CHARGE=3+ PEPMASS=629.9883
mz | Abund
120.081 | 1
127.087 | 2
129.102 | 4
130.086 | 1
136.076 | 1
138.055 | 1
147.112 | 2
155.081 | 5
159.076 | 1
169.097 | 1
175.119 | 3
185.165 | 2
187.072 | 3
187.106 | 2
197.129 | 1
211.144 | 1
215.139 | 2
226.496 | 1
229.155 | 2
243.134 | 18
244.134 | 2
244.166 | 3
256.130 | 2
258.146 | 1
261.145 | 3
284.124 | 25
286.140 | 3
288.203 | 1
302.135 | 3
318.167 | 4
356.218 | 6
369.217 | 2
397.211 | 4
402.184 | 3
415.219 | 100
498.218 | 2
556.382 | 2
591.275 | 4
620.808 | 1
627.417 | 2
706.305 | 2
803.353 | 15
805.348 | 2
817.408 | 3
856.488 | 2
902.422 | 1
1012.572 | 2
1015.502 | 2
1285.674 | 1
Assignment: GDIVAM[Oxidation]TGDGVNDAPALKK
Estimated confidence: 90%
Molecular formula: C79H134N22O29S
Theoretical neutral mass: 1886.9408 Da
Mass error: +1.2 ppm
Matched intensity: 7%
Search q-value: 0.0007
Assignments: {"y1-H2O": 129.10, "y1-NH3": 130.09, "y1": 147.11, "a3": 258.15, "b3": 286.14, "y5": 556.38, "y6": 627.42, "y8": 856.49, "y10": 1012.57, "y13": 1285.67}

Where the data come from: The specimen is from Sporothrix sp. Enzyme used for proteolysis: trypsin. Spectra were recorded on Orbitrap Exploris 480 using HCD fragmentation.